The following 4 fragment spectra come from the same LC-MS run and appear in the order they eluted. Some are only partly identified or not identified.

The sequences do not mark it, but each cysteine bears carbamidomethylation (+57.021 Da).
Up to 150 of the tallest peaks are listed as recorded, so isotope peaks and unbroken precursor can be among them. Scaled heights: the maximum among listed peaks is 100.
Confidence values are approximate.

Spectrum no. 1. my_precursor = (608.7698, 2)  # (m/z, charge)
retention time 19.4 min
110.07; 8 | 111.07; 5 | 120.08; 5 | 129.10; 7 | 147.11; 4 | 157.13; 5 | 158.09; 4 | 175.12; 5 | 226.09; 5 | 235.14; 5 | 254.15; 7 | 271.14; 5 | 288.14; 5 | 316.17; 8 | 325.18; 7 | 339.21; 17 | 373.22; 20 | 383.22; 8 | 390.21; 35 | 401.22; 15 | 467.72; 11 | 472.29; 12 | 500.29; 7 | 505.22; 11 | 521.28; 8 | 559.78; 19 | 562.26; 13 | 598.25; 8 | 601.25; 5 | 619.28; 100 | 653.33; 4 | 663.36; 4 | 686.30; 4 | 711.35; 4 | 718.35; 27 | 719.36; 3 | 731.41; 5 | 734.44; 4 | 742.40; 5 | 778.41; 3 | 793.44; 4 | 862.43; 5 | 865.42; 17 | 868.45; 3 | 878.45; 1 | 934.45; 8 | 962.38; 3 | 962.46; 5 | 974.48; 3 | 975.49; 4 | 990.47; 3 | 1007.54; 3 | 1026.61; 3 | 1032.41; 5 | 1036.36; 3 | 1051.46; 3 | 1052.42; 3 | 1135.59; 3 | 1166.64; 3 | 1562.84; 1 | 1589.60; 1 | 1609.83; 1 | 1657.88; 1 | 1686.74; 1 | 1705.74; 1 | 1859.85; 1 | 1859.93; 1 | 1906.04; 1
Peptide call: not identified
Measured neutral mass: 1215.525 Da

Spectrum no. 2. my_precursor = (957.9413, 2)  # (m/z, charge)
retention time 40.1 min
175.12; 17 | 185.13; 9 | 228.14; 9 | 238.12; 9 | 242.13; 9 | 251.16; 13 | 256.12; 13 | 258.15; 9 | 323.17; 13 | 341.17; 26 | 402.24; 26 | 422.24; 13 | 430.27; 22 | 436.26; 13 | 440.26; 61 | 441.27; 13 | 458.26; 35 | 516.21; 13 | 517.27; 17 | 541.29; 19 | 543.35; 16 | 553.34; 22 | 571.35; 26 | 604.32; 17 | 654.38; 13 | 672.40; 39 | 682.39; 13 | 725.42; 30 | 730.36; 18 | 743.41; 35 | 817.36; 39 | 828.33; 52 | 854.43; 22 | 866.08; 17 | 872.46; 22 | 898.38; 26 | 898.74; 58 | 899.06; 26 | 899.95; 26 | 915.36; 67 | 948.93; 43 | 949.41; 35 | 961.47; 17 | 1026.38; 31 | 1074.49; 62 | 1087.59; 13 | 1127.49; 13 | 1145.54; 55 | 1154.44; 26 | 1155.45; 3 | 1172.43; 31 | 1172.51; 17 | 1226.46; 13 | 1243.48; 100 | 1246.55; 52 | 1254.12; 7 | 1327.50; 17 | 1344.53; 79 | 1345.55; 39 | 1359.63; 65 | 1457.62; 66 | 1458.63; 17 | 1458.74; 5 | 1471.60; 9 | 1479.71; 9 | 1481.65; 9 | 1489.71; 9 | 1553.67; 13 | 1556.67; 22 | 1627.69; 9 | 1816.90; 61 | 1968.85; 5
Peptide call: LESKRCGQDASVES[Phospho]LR
Confidence: less likely, 30%
Alternatives: LESKRCGQDAS[Phospho]VESLR (less likely, 10%)
Measured neutral mass: 1913.868 Da
Assigned peaks for the leading candidate:
- 175.12: y1
- 1457.62: y12
- 458.26: b4
- 1074.49: b9
- 1145.54: b10
- 1627.69: b14
- 743.41: y7-H3PO4
- 1359.63: y12-H3PO4
- 440.26: b4-H2O
- 948.93: parent-H2O++
- 949.41: parent-NH3++
- 1458.63: y12 13C

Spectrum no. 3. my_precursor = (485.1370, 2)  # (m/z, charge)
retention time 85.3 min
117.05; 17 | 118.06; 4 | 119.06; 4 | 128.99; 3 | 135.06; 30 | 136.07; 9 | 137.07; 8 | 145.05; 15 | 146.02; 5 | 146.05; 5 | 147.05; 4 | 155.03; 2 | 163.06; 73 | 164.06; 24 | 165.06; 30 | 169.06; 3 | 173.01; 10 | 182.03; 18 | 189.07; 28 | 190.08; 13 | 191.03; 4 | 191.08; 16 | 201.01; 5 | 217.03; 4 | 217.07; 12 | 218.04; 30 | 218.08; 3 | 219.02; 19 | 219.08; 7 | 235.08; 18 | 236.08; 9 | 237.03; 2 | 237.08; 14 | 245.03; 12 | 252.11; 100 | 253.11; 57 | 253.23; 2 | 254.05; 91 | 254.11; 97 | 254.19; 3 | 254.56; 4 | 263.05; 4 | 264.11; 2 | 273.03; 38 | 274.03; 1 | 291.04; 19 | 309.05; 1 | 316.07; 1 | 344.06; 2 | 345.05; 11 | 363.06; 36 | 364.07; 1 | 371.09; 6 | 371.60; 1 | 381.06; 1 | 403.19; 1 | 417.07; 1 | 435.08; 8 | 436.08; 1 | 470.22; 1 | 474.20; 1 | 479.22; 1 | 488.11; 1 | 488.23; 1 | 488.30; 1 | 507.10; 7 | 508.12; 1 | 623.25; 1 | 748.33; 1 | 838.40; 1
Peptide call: unknown
Measured neutral mass: 968.259 Da

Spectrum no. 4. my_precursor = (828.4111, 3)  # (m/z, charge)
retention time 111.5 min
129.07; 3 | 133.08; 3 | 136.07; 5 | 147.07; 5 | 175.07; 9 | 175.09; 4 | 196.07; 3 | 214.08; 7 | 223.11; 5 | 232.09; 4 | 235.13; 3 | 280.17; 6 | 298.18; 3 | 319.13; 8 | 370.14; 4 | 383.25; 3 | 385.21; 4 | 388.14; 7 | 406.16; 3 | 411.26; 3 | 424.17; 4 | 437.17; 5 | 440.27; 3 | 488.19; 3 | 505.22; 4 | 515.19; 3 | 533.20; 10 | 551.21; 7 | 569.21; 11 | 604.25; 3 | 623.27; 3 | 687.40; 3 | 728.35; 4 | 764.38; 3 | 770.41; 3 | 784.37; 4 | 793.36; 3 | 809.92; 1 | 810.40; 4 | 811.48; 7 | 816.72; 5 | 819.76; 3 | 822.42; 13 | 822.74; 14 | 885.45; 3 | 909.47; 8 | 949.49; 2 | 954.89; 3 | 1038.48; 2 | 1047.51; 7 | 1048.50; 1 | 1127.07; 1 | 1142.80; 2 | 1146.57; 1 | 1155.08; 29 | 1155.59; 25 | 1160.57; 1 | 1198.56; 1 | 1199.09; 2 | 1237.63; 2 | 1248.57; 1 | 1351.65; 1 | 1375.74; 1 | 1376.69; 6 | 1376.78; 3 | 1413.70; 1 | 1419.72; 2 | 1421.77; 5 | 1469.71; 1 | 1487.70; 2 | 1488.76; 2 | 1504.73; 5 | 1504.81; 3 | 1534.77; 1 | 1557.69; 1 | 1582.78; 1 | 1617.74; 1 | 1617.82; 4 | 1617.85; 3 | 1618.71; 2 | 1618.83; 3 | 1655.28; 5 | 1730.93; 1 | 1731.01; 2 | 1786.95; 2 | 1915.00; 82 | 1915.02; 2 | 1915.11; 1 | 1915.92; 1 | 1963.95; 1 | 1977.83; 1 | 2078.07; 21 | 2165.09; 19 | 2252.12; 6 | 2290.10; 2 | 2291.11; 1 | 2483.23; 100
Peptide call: unknown
Measured neutral mass: 2482.211 Da

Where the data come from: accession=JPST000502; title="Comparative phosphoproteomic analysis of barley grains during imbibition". The study asks how after-ripening, which reduces grain dormancy, changes phosphosignaling in barley embryos during water imbibition. Freshly harvested and after-ripened half-grains were imbibed for 0, 1, 3 and 10 h, and the phosphoproteomes of the dissected embryos were compared. The sample: organism: Hordeum vulgare; strain: Golden Promise; material: embryo; extract: phosphopeptide enrichment (HAMMOC, titania). Proteins were cut into peptides with trypsin. Acquisition instrument: TripleTOF 5600.